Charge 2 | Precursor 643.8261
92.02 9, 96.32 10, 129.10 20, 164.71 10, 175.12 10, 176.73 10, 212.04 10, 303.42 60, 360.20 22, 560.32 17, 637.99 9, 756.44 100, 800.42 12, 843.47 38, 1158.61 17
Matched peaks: 175.12 y1 | 360.20 y3 | 560.32 y5 | 756.44 y7 | 843.47 y8
Match: ASGNNSPVTVGQR, 90%
Formula: C51H87N19O20
Error: +0.1 ppm
Intensity explained: 53%
Bonds covered: 5 of 12
From protein: Uncharacterized protein, isoform C (Dvir\GJ13558, A0A0Q9WIG9)
Location: 565-577
Protein's organism: Drosophila virilis
Neutral mass: 1285.638 Da

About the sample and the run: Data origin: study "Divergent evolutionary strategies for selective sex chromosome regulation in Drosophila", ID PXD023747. The biological source of the sample is Drosophila virilis. Conditions of this sample: treatment: FLAG-only control pull-down; extract: anti-FLAG affinity purification, on-bead tryptic digest. Proteins were digested with trypsin. The measurements used Q Exactive HF as the mass spectrometer and HCD for fragmentation.